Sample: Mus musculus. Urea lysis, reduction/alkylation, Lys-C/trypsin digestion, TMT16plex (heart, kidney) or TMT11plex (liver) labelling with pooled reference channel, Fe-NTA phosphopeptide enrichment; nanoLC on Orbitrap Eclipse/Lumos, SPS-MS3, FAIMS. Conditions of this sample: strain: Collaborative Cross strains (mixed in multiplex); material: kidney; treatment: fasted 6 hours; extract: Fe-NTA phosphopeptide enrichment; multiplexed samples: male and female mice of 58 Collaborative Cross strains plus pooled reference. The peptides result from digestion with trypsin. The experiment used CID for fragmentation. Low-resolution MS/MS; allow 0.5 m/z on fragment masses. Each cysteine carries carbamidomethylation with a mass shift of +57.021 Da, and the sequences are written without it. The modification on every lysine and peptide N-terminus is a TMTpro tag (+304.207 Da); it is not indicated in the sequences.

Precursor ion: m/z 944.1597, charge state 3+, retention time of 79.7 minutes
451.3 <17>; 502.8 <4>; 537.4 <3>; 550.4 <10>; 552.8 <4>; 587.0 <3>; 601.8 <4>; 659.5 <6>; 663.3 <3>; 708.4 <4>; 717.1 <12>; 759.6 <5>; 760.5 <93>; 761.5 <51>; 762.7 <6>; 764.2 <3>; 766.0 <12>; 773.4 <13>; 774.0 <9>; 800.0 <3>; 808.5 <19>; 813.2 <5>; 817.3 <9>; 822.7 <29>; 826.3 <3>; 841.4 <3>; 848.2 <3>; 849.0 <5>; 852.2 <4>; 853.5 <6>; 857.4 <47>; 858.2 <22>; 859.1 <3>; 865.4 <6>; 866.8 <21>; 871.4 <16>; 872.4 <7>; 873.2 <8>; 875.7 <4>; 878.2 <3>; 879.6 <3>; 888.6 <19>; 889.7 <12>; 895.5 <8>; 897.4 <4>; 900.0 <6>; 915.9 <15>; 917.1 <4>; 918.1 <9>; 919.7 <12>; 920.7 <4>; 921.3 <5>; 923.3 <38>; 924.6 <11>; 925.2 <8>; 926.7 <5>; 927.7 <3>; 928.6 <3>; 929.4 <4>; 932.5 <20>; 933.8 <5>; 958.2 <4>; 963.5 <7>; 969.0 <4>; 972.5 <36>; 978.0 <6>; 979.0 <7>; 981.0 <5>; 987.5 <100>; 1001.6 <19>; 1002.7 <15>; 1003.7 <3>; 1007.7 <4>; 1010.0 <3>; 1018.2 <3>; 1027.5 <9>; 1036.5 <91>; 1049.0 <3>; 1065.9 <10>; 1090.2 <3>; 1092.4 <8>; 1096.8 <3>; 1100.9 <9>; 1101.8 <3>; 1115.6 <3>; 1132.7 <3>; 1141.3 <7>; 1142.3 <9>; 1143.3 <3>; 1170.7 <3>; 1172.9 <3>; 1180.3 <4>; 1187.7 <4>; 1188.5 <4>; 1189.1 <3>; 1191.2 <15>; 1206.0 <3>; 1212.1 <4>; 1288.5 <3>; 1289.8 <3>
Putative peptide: STSSAMGGS[Phospho]HQDLSVIQPIVK - 0.90
Mods: phosphorylation on S9; Mass error: -0.7 ppm; Explained intensity: 39%; Protein: Rab-3A-interacting protein (Rab3ip, Q68EF0); Location: 240-260; Protein's organism: Mus musculus; Measured neutral mass: 2829.457 Da; Residues whose order the peaks leave open: S1-G8, S9-D12, P18-I19
Assignments:
  451.3 y1
  550.4 y2
  659.5 b11-98^2
  717.1 b12-98^2
  760.5 y4
  761.5 y4 isotope
  766.0 b12^2
  773.4 b13-98^2
  817.3 b14-98^2
  822.7 b13^2
  866.8 b15-98^2
  888.6 y5
  889.7 y5 isotope
  923.3 b16-98^2
  924.6 y13^2
  932.5 y15-98^2
  1001.6 y6
  1002.7 y6 isotope
  1092.4 b19-98^2
  1100.9 y7
  1101.8 y7 isotope
  1187.7 y8